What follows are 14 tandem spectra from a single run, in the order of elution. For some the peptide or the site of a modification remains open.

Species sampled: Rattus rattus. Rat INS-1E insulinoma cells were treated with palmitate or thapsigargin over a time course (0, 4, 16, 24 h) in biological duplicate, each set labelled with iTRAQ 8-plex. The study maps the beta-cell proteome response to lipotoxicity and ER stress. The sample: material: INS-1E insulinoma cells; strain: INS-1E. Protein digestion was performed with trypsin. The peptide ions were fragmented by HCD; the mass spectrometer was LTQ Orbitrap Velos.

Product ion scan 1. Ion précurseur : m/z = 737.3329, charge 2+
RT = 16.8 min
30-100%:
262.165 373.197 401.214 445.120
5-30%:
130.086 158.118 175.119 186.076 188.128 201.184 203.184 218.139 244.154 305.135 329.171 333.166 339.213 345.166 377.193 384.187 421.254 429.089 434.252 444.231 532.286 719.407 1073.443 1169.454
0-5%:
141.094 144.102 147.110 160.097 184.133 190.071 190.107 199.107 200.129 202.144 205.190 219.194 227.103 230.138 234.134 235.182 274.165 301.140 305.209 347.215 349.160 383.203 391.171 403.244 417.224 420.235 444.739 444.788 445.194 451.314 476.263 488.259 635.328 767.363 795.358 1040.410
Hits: {"(itraq8)-ESNC(cam)YDPER": "near certain, 99%"}
Elemental formula: C53[13C]7H92N17[15N]O23S | Calculated mass: 1472.6509 Da | Precursor error: +0.3 ppm | Backbone bonds with an ion: 5 of 8 | Source protein: Clathrin heavy chain 1 (Cltc, P11442) | Protein positions: 750-758
Annotation: 175.119 (y1) | 305.209 (whole tag) | 383.203 (y3-H2O) | 384.187 (y3-NH3) | 401.214 (y3) | 434.252 (b1) | 635.328 (b3) | 767.363 (a4) | 795.358 (b4) | 1040.410 (y8) | 1073.443 (b6)

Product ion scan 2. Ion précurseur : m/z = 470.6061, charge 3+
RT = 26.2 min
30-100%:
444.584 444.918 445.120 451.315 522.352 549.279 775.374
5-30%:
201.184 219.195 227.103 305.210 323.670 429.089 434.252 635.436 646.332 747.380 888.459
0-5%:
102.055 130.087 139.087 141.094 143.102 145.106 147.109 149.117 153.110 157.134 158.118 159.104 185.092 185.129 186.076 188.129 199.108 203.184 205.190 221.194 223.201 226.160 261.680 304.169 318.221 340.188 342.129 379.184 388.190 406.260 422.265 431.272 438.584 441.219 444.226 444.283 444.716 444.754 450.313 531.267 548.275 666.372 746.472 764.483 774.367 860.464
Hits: {"(itraq8)-EDPELAK(itraq8)": "near certain, 99%"}
Elemental formula: C48[13C]14H104N14[15N]2O20 | Calculated mass: 1408.8023 Da | Precursor error: -4.1 ppm | Backbone bonds with an ion: 6 of 6 | Source protein: E3 ubiquitin-protein ligase TRIP12 (Trip12, F1LP64) | Protein positions: 859-865
Annotation: 102.055 (immonium E) | 157.134 (internal LA-CO) | 185.129 (internal LA) | 199.108 (internal PE-CO) | 226.160 (y1++) | 227.103 (internal PE) | 261.680 (y2++) | 305.210 (whole tag) | 318.221 (y3++) | 340.188 (internal PEL) | 342.129 (internal DPE) | 406.260 (a1) | 422.265 (y5-H2O++) | 431.272 (y5++) | 434.252 (b1) | 451.315 (y1) | 522.352 (y2) | 531.267 (b2-H2O) | 549.279 (b2) | 635.436 (y3) | 646.332 (b3) | 746.472 (y4-H2O) | 747.380 (a4) | 764.483 (y4) | 775.374 (b4) | 860.464 (a5) | 888.459 (b5)

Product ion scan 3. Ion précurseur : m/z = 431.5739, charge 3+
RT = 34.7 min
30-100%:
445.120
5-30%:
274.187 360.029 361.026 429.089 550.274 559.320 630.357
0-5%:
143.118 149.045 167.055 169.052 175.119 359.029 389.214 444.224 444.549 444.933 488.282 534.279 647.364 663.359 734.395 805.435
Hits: unidentified

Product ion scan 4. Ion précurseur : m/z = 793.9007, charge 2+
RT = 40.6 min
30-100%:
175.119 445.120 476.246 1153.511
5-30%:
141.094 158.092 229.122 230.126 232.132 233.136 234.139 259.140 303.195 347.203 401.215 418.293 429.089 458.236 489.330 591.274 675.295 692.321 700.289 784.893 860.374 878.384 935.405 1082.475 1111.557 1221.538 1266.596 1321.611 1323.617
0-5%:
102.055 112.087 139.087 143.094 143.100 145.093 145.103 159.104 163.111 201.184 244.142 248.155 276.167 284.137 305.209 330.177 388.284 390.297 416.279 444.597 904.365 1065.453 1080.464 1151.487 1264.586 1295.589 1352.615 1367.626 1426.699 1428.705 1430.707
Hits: no peptide assigned

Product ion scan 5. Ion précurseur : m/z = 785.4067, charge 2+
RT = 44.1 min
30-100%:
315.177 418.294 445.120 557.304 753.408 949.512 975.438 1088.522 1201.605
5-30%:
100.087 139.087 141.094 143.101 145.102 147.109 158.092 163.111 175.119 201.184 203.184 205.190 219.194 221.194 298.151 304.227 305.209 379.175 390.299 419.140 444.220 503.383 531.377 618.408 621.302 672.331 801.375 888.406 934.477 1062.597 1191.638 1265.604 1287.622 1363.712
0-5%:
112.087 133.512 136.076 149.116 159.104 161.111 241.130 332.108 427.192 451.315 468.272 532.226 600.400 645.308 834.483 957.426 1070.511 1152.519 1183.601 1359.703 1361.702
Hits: {"(itraq8)-LLSSEDIEGM(ox)R": "near certain, 99%"}
Elemental formula: C58[13C]7H112N17[15N]O24S | Calculated mass: 1568.8023 Da | Precursor error: -2.2 ppm | Backbone bonds with an ion: 8 of 10
Annotation: 112.087 (immonium R-NH3) | 158.092 (y1-NH3) | 175.119 (y1) | 305.209 (whole tag) | 315.177 (y3-CH4SO) | 332.108 (internal SED) | 379.175 (y3) | 390.299 (a1) | 418.294 (b1) | 419.140 (internal SSED) | 444.220 (y4-CH4SO) | 503.383 (a2) | 531.377 (b2) | 557.304 (y5-CH4SO) | 600.400 (b3-H2O) | 618.408 (b3) | 621.302 (y5) | 672.331 (y6-CH4SO) | 753.408 (precursor-CH4SO++) | 801.375 (y7-CH4SO) | 834.483 (b5) | 888.406 (y8-CH4SO) | 949.512 (b6) | 975.438 (y9-CH4SO) | 1062.597 (b7) | 1088.522 (y10-CH4SO) | 1152.519 (y10) | 1191.638 (b8)

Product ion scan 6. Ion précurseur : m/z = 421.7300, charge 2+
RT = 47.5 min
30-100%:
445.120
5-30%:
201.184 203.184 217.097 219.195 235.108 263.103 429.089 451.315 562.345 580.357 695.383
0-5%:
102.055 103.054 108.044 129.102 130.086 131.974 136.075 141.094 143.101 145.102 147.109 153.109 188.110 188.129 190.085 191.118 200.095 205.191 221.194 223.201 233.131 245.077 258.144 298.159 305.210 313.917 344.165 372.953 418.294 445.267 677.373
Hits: no peptide assigned

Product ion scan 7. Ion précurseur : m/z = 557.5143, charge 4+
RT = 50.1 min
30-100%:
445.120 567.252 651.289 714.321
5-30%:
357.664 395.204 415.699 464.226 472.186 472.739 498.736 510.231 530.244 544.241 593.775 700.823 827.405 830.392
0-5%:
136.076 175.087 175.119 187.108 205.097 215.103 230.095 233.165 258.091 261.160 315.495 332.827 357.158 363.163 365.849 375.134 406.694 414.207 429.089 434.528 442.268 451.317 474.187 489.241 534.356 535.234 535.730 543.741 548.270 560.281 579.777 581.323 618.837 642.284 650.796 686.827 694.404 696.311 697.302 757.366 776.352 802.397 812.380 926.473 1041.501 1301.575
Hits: {"(itraq8)-HDGSEPC(cam)VDVLFGDGYR": "near certain, 99%"}
Elemental formula: C89[13C]7H143N26[15N]O32S | Calculated mass: 2226.0318 Da | Precursor error: -1.7 ppm | Backbone bonds with an ion: 12 of 16 | Source protein: Large ribosomal subunit protein mL53 (Mrpl53, B2RYW4) | Protein positions: 57-73
Annotation: 136.076 (immonium Y) | 175.119 (y1) | 187.108 (internal VD-CO) | 205.097 (internal FG) | 215.103 (internal VD) | 230.095 (internal PC(cam)-CO) | 233.165 (internal LF-CO) | 258.091 (internal PC(cam)) | 261.160 (internal LF) | 357.158 (internal PC(cam)V) | 357.664 (y6++) | 375.134 (internal C(cam)VD) | 395.204 (y3) | 406.694 (b5-H2O++) | 414.207 (y7++) | 415.699 (b5++) | 442.268 (b1) | 464.226 (b6++) | 472.186 (internal PC(cam)VD) | 510.231 (y4) | 535.234 (b7-H2O++) | 535.730 (b7-H2O++ isotope) | 544.241 (b7++) | 567.252 (y5) | 593.775 (b8++) | 642.284 (b9-H2O++) | 650.796 (y11++) | 651.289 (b9++) | 696.311 (y6-H2O) | 697.302 (y6-NH3) | 700.823 (b10++) | 714.321 (y6) | 757.366 (b11++) | 802.397 (a5) | 812.380 (b5-H2O) | 827.405 (y7) | 830.392 (b5) | 926.473 (y8) | 1041.501 (y9) | 1301.575 (b9)

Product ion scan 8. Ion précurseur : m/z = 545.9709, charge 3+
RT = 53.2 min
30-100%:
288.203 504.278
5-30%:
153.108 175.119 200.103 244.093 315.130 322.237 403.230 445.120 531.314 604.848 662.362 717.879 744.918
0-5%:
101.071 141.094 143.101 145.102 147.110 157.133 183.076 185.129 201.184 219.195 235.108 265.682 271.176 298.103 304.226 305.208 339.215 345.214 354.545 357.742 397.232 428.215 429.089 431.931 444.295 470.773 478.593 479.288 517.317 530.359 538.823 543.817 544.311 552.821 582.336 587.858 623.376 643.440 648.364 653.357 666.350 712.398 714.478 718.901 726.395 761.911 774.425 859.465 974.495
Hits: unidentified

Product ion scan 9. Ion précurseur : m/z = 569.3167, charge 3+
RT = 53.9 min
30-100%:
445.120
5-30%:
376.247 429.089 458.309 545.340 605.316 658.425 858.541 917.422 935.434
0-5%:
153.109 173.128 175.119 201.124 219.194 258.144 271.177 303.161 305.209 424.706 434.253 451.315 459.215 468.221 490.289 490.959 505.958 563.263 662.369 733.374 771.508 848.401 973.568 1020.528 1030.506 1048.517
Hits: {"(itraq8)-ANDQDSLISGILR": "near certain, 99%"}
Elemental formula: C65[13C]7H124N21[15N]O25 | Calculated mass: 1704.9313 Da | Precursor error: -1.8 ppm | Backbone bonds with an ion: 10 of 12 | Source protein: TBC1 domain family, member 15 (Tbc1d15, F7EZ89) | Protein positions: 27-39
Annotation: 173.128 (internal SL-CO) | 175.119 (y1) | 201.124 (internal SL) | 258.144 (internal ISG) | 271.177 (y2-NH3) | 305.209 (whole tag) | 376.247 (b1) | 458.309 (y4) | 490.289 (b2) | 545.340 (y5) | 605.316 (b3) | 658.425 (y6) | 733.374 (b4) | 771.508 (y7) | 848.401 (b5) | 858.541 (y8) | 917.422 (b6-H2O) | 935.434 (b6) | 973.568 (y9) | 1020.528 (a7) | 1030.506 (b7-H2O) | 1048.517 (b7)

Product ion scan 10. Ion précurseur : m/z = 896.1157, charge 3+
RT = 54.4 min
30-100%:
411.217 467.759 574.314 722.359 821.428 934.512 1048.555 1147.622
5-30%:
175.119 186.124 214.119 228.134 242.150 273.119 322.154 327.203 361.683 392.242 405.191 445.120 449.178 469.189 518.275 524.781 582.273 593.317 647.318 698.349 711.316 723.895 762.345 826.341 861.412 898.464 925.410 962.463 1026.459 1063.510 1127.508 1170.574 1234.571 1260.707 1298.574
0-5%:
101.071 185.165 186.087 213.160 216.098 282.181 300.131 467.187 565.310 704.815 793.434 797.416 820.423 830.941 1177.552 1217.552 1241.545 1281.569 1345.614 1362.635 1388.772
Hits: {"(itraq8)-SSNEVLNVIQGNTTVDELM(ox)M(ox)R": "near certain, 99%"}
Elemental formula: C103[13C]7H188N31[15N]O41S2 | Calculated mass: 2685.3256 Da | Precursor error: -0.1 ppm | Backbone bonds with an ion: 19 of 20 | Source protein: FAS-associated factor 1 (Faf1, Q924K2) | Protein positions: 458-478
Annotation: 101.071 (immonium Q) | 175.119 (y1) | 185.165 (internal VL-CO) | 186.087 (internal QG) | 186.124 (internal NV-CO) | 213.160 (internal VL) | 214.119 (internal NV) | 216.098 (internal NT) | 228.134 (internal LN) | 242.150 (internal IQ) | 273.119 (internal GNT) | 300.131 (internal QGN) | 322.154 (y2) | 327.203 (internal VLN) | 392.242 (b1) | 405.191 (y3-CH4SO) | 469.189 (y3) | 518.275 (y4-CH4SO) | 582.273 (y4) | 593.317 (b3) | 647.318 (y5-CH4SO) | 704.815 (y12-H2O++) | 711.316 (y5) | 722.359 (b4) | 762.345 (y6-CH4SO) | 793.434 (a5) | 821.428 (b5) | 826.341 (y6) | 861.412 (y7-CH4SO) | 925.410 (y7) | 934.512 (b6) | 962.463 (y8-CH4SO) | 1026.459 (y8) | 1048.555 (b7) | 1063.510 (y9-CH4SO) | 1127.508 (y9) | 1147.622 (b8) | 1177.552 (y10-CH4SO) | 1234.571 (y11-CH4SO) | 1241.545 (y10) | 1260.707 (b9) | 1298.574 (y11) | 1362.635 (y12-CH4SO) | 1388.772 (b10)

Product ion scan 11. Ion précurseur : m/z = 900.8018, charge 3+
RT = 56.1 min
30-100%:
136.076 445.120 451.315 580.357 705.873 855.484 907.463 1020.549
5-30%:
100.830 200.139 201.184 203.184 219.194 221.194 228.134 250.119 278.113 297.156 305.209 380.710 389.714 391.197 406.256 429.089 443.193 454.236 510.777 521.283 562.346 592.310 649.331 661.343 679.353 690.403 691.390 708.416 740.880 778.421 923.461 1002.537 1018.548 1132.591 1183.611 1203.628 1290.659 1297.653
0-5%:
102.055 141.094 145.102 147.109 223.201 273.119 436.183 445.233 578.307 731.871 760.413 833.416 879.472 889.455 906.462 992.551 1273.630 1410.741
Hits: {"(itraq8)-TDGTVEIYNLSANYFQEK(itraq8)": "near certain, 99%"}
Elemental formula: C107[13C]14H186N28[15N]2O39 | Calculated mass: 2699.3904 Da | Precursor error: -2.5 ppm | Backbone bonds with an ion: 17 of 17 | Source protein: U3 small nucleolar RNA-associated protein 4 homolog (Utp4, Q5I0C9) | Protein positions: 36-53
Annotation: 102.055 (immonium E) | 136.076 (immonium Y) | 200.139 (internal NL-CO) | 228.134 (internal NL) | 250.119 (internal YN-CO) | 273.119 (internal SAN) | 278.113 (internal YN) | 305.209 (whole tag) | 391.197 (internal IYN) | 406.256 (b1) | 436.183 (internal SANY) | 451.315 (y1) | 521.283 (b2) | 562.346 (y2-H2O) | 578.307 (b3) | 580.357 (y2) | 661.343 (b4-H2O) | 679.353 (b4) | 690.403 (y3-H2O) | 691.390 (y3-NH3) | 708.416 (y3) | 760.413 (b5-H2O) | 778.421 (b5) | 855.484 (y4) | 879.472 (a6) | 889.455 (b6-H2O) | 907.463 (b6) | 992.551 (a7) | 1002.537 (b7-H2O) | 1018.548 (y5) | 1020.549 (b7) | 1132.591 (y6) | 1183.611 (b8) | 1203.628 (y7) | 1273.630 (y8-NH3) | 1290.659 (y8) | 1297.653 (b9) | 1410.741 (b10)

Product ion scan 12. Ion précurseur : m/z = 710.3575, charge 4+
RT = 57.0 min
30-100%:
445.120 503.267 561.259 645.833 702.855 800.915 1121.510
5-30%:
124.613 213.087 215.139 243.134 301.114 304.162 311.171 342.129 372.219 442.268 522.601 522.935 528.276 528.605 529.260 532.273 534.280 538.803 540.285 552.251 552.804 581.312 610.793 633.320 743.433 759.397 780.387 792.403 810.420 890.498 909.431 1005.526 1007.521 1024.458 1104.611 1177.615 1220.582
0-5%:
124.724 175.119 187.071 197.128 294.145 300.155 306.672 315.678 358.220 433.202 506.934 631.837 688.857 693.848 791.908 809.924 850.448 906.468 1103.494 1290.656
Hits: {"(itraq8)-HSTIFDVGENLTVPDEFTVEER": "near certain, 99%"}
Elemental formula: C118[13C]7H192N31[15N]O43 | Calculated mass: 2837.4026 Da | Precursor error: -0.6 ppm | Backbone bonds with an ion: 20 of 21 | Source protein: Mitochondrial adenyl nucleotide antiporter SLC25A25 (Slc25a25, Q8K3P6) | Protein positions: 160-181
Annotation: 175.119 (y1) | 187.071 (internal GE) | 197.128 (internal VP) | 213.087 (internal PD) | 215.139 (internal TI) | 301.114 (internal GEN) | 304.162 (y2) | 306.672 (b3-H2O++) | 315.678 (b3++) | 342.129 (internal PDE) | 372.219 (b4++) | 433.202 (y3) | 442.268 (b1) | 503.267 (b6++) | 532.273 (y4) | 552.251 (y9-H2O++) | 552.804 (b7++) | 561.259 (y9++) | 581.312 (b8++) | 610.793 (y10++) | 633.320 (y5) | 645.833 (b9++) | 693.848 (b10-H2O++) | 702.855 (b10++) | 743.433 (b4) | 759.397 (b11++) | 780.387 (y6) | 800.915 (b12-H2O++) | 809.924 (b12++) | 810.420 (b12++ isotope) | 850.448 (b13-H2O++) | 890.498 (b5) | 909.431 (y7) | 1005.526 (b6) | 1024.458 (y8) | 1103.494 (y9-H2O) | 1104.611 (b7) | 1121.510 (y9) | 1220.582 (y10) | 1290.656 (b9)

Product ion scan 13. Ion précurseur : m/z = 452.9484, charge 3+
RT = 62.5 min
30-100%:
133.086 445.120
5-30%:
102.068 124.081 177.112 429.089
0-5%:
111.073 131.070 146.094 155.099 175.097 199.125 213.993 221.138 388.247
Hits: none found

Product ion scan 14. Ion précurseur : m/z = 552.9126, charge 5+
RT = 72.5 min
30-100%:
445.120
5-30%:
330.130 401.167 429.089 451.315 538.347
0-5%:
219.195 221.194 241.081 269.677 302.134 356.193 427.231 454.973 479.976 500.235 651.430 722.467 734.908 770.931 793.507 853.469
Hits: {"(ac)-TDAAVSFAK(itraq8)DFLAGGVAAAISK(itraq8)": "very likely, 90%"}
Elemental formula: C111[13C]14H202N30[15N]2O37 | Calculated mass: 2759.5319 Da | Precursor error: -1.9 ppm | Backbone bonds with an ion: 8 of 21
Annotation: 241.081 (b2-H2O) | 269.677 (y2++) | 302.134 (a3) | 330.130 (b3) | 401.167 (b4) | 451.315 (y1) | 500.235 (b5) | 538.347 (y2) | 651.430 (y3) | 722.467 (y4) | 793.507 (y5)